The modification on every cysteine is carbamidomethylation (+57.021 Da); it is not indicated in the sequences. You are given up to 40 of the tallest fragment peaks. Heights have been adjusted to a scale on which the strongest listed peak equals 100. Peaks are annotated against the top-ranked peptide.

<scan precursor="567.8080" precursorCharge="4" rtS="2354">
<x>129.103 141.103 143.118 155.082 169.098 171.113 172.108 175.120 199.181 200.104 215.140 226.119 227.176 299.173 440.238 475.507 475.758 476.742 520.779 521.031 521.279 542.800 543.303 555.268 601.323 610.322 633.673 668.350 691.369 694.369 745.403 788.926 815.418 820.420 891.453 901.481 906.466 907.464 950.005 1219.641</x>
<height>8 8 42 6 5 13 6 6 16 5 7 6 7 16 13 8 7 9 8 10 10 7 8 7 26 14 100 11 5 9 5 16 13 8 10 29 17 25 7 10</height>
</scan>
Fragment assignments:
ion	m/z
internal AP-CO	141.103
a_2	143.118
internal PG	155.082
internal AP	169.098
b_2	171.113
internal QA-CO	172.108
y_1	175.120
internal QA	200.104
internal PQ	226.119
b_3	299.173
y_3	440.238
y_7++	476.742
y_4	555.268
y_16+++	601.323
y_10++	610.322
y_17+++	633.673
y_5	668.350
y_13++	745.403
y_14++	788.926
y_6	815.418
y_16++	901.481
y_17++	950.005
y_10	1219.641
Peptide matches:
#1 GIQAPPQSAAKPGLHFIDQHR [99%]
Mods: none
Calculated monoisotopic mass: 2267.1923 Da
Precursor mass error: +4.7 ppm
Intensity explained: 69%
Backbone bonds with an ion: 13 of 20
Source protein: Apoptosis-associated speck-like protein containing a CARD (PYCARD, Q9ULZ3)

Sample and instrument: Taxonomy: Homo sapiens. These are HCD spectra.